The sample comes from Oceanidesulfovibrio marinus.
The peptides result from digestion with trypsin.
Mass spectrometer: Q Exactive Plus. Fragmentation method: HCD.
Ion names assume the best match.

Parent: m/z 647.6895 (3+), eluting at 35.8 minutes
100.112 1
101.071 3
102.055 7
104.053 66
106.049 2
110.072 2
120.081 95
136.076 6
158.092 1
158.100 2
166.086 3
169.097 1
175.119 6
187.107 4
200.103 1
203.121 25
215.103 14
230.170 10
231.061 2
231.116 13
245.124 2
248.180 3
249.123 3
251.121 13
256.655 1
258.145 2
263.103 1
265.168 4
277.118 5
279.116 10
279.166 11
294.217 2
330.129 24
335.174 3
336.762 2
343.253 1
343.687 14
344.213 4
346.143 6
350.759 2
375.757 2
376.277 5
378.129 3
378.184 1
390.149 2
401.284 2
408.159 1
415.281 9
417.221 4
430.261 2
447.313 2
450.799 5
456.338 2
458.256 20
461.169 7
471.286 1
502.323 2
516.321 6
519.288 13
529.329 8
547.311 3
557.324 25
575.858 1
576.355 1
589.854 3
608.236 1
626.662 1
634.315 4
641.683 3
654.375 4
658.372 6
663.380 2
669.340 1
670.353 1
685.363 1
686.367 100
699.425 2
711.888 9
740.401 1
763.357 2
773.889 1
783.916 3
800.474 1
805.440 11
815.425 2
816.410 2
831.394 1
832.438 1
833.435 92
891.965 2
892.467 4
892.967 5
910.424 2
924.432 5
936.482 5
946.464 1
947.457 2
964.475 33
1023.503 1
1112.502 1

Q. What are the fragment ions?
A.
120.081: immonium F
104.053: immonium M
519.288: y5
230.170: tag ion
711.888: b8++
415.281: b3++
102.055: immonium E
175.119: y1
516.321: b5++
450.799: b4++
654.375: b7++
634.315: y6
589.854: b6++
641.683: prec-H2O+++
783.916: b10++
294.217: b1++
763.357: y7
258.145: GSI internal
245.124: y2-NH3
390.149: MFE-H2O internal
910.424: y8
350.759: b2++
740.401: b9++
158.092: y1-NH3
1112.502: y10
408.159: MFE internal

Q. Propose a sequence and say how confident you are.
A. [TMT6plex]-K[TMT6plex]IEAMFEDGSISR (0.99)

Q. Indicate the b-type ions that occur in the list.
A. b1, b2, b3, b4, b5, b6, b7, b8, b9 and b10.